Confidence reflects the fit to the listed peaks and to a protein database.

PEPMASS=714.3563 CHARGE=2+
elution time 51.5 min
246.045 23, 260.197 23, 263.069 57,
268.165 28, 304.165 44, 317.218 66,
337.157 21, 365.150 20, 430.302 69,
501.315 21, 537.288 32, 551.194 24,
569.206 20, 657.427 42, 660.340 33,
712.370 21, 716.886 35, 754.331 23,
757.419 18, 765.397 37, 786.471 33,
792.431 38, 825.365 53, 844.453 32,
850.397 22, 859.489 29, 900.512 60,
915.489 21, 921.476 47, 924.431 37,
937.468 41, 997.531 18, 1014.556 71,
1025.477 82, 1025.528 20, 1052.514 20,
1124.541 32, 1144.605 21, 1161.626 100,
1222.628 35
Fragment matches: {"y6": 754.331, "y7": 825.365, "y8": 924.431, "y9": 1025.477, "y10": 1124.541, "b3": 304.165}
Sequences that fit: {"GVFVTVADFSEEK": "90%"}
Mods: none
Calculated monoisotopic mass: 1426.6980 Da
Share of listed intensity explained: 19%
Backbone bonds with an ion: 5 of 12

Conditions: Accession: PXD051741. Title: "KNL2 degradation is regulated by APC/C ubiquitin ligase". Sample source (organism): Arabidopsis thaliana. Sample details: extract: IgG bead affinity purification, in-gel tryptic digest. Cleaved with trypsin. The instrument was maXis.